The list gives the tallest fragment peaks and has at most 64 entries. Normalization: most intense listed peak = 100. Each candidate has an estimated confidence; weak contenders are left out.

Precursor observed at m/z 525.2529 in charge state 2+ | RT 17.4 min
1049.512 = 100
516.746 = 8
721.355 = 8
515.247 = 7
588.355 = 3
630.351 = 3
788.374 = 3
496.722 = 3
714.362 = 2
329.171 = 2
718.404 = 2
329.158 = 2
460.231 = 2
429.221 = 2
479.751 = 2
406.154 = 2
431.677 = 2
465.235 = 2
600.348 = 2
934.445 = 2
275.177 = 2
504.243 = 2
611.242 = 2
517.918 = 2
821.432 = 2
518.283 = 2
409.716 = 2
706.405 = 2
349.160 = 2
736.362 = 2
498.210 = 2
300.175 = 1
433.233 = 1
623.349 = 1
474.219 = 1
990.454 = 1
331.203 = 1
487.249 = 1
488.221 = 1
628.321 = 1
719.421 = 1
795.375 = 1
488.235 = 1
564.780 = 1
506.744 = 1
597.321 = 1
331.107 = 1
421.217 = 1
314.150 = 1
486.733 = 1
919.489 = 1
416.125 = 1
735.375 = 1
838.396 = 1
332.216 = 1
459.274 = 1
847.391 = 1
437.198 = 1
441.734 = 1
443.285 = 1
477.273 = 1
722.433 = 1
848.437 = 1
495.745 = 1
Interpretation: RGDWIC[+57.0215]SR [0.75]
Peak identities:
ion	m/z
b3	329.158
b4-NH3	498.210
prec-NH3^2	516.746
b5	628.321
y5	721.355

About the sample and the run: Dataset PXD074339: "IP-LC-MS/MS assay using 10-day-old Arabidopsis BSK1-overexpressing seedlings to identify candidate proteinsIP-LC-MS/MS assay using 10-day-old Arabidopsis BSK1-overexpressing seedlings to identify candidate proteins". The specimen is from Arabidopsis thaliana. Sample details: material: seedlings; time: 10 days; extract: anti-GFP immunoprecipitation. Enzyme used for proteolysis: trypsin. Precursors were fragmented using CID; instrument: timsTOF Pro.